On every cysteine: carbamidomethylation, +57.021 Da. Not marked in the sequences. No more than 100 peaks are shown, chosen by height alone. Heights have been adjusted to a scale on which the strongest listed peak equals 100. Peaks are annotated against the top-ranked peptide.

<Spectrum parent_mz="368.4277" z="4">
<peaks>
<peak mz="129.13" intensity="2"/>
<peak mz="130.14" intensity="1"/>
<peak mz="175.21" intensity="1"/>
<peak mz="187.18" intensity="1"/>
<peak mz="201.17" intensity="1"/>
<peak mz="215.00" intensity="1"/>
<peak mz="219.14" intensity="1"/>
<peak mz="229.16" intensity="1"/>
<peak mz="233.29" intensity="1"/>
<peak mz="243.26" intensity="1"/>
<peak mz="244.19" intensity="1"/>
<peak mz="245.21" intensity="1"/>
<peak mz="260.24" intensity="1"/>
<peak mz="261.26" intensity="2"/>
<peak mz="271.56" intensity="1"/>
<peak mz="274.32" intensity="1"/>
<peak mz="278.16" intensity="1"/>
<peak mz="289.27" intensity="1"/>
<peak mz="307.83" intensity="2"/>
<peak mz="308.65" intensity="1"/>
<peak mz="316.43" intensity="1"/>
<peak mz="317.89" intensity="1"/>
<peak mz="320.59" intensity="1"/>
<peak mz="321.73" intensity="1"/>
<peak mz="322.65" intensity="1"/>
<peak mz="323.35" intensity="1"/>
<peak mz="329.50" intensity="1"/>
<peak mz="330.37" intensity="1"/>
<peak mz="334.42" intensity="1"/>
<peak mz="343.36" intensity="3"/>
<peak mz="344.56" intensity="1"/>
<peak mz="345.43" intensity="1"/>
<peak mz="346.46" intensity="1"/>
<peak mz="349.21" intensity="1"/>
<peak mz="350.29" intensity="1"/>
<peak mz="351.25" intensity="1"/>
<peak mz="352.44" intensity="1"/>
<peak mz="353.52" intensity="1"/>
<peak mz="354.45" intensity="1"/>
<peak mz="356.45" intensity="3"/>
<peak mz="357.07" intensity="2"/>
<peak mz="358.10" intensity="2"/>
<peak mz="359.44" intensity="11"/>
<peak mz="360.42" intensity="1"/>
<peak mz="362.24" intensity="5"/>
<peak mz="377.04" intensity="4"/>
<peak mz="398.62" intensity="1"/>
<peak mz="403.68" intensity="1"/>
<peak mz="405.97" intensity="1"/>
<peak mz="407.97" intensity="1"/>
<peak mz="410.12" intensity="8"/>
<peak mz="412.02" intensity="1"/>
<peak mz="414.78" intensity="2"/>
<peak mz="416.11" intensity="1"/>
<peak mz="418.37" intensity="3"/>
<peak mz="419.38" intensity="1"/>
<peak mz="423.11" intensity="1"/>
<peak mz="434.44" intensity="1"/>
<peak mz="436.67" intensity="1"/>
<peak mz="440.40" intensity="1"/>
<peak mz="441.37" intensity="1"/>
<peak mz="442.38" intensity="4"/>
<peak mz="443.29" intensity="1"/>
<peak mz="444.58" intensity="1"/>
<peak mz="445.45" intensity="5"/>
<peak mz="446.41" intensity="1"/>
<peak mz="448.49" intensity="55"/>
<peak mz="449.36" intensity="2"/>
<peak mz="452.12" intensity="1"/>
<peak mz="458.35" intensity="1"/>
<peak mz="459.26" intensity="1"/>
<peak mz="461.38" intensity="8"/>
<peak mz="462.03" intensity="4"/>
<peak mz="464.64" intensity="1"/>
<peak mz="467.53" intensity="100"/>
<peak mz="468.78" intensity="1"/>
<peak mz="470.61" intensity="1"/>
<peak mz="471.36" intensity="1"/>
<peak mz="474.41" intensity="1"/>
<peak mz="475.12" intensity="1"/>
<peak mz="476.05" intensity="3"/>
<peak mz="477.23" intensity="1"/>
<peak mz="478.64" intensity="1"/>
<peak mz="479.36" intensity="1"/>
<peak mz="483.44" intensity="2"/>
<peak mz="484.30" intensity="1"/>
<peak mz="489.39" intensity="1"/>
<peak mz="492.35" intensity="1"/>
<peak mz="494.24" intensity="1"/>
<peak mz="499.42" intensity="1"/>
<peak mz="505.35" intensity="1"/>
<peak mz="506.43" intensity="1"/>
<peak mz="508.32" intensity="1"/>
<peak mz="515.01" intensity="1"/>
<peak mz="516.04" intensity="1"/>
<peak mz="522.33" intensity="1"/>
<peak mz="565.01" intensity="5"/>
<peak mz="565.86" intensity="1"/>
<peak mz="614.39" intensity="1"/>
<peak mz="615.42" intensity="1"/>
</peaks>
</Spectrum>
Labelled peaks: 483.44 (y8++); 565.01 (y9++ +Y); 377.04 (y9+++); 410.12 (y10+++ +V); 448.49 (y11+++ +D); 467.53 (y12+++ +G); 129.13 (b2 +AG); 343.36 (b4 +DV); 476.05 (b9++); 461.38 (y12-H2O+++)
Top candidate: AGDVYHIGHSCVR (0.99)
Modified residues: only the fixed ones
Chemical formula: C62H95N21O19S
Calculated monoisotopic mass: 1469.6834 Da
Intensity explained: 64%
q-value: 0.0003
Neutral mass: 1469.682 Da

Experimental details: The sample material stems from Magallana gigas. Digestion of the proteins employed trypsin. Low-resolution MS/MS; allow 0.5 m/z on fragment masses.